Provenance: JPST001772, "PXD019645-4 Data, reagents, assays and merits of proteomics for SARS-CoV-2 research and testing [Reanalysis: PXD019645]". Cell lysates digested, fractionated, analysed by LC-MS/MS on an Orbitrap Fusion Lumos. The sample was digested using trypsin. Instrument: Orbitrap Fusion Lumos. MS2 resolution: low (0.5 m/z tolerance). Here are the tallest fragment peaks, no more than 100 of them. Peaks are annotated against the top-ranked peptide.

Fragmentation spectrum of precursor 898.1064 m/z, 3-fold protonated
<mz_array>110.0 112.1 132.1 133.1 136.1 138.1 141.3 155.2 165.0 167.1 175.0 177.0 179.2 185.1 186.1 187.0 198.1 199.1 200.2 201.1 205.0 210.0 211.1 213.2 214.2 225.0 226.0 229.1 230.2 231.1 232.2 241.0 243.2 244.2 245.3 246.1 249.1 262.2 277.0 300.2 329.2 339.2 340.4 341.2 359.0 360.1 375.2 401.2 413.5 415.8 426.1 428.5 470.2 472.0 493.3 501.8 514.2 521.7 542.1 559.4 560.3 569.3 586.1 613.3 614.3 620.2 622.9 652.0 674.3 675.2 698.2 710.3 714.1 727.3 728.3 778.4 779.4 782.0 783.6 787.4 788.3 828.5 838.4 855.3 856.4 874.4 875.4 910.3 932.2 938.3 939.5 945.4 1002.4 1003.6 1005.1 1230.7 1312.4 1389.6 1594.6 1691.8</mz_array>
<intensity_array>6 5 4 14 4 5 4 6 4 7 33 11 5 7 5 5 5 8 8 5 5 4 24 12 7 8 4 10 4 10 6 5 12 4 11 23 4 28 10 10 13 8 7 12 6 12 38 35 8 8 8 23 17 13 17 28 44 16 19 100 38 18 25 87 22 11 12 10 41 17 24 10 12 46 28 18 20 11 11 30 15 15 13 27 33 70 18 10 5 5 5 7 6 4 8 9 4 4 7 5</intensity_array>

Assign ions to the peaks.
175.0 (y1+), 262.2 (y2+), 375.2 (y3+), 559.4 (y5+), 674.3 (y6+), 787.4 (y7+), 874.4 (y8+), 1389.6 (y12+), 401.2 (b3+), 514.2 (b4+), 613.3 (b5+), 727.3 (b6+), 855.3 (b7+), 428.5 (b7++), 470.2 (y4-H2O+), 856.4 (y8-H2O+), 710.3 (b6-NH3+), 838.4 (b7-NH3+), 501.8 (b8++ or y9++), 910.3 (b15++ or y16-H2O++), 560.3 (y5+ isotope), 614.3 (b5+ isotope), 675.2 (y6+ isotope), 728.3 (b6+ isotope), 788.3 (y7+ isotope), 875.4 (y8+ isotope)

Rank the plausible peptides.
REDIVNQM[+15.9949]TEAC[+57.0215]LNQSLDALLSR [0.99]

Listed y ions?
y1, y2, y3, y5, y6, y7, y8 and y12.